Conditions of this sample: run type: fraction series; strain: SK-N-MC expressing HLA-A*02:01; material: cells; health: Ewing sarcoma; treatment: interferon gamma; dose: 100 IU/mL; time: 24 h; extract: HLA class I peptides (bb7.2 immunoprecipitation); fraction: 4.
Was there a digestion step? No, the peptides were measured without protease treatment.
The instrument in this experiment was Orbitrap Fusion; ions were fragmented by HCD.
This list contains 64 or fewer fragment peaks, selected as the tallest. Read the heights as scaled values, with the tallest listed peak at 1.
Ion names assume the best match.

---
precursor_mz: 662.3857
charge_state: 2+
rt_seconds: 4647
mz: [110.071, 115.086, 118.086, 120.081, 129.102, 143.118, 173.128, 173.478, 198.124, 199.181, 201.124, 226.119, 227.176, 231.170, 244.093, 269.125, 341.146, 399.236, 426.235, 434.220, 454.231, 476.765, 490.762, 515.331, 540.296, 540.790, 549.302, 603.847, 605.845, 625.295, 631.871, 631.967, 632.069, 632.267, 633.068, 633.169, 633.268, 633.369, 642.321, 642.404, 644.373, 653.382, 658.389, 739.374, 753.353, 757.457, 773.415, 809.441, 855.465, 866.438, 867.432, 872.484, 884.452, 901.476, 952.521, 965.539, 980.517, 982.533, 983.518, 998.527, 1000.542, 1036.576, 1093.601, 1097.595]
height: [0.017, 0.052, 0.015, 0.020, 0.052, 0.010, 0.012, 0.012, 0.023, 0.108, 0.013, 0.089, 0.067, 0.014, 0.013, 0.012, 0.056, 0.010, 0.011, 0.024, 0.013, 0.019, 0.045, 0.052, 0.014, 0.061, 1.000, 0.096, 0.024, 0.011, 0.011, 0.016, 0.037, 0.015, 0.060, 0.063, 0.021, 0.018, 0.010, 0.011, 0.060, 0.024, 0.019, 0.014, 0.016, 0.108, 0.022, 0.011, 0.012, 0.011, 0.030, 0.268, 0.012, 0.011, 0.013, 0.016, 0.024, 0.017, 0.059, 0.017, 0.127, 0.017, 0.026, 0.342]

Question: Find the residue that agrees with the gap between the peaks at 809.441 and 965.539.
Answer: Subtraction gives 156.098, which matches the residue mass of arginine (R) (156.101).

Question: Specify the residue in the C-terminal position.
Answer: V, that is, valine.

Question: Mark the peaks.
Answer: 118.086 is y1, 198.124 is int(PQ-CO), 199.181 is a2, 226.119 is int(PQ), 227.176 is b2, 231.170 is y2, 244.093 is int(QD), 341.146 is int(PQD), 399.236 is int(LER), 454.231 is int(LPQD), 515.331 is y5, 540.296 is y10-H2O^2+, 540.790 is y10-NH3^2+, 549.302 is y10^2+, 603.847 is b11^2+, 605.845 is y11^2+, 644.373 is y6, 653.382 is precursor-H2O^2+, 739.374 is int(PQDLER), 757.457 is y7, 809.441 is b7, 855.465 is y8-NH3, 872.484 is y8, 965.539 is b8, 982.533 is y9-H2O, 983.518 is y9-NH3, 1000.542 is y9, 1036.576 is b9, 1093.601 is b10, 1097.595 is y10

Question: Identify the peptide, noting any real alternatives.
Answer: ILPQDLERAGLV 0.99

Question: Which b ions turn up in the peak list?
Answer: b2, b7, b8, b9, b10 and b11.

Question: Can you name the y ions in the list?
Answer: y1, y2, y5, y6, y7, y8, y9, y10 and y11.

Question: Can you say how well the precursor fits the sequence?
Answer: The calculated value is m/z 662.3852, and the resulting error is +0.8 ppm.

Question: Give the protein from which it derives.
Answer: Surfeit locus protein 6 (SURF6, O75683), residues 350 to 361.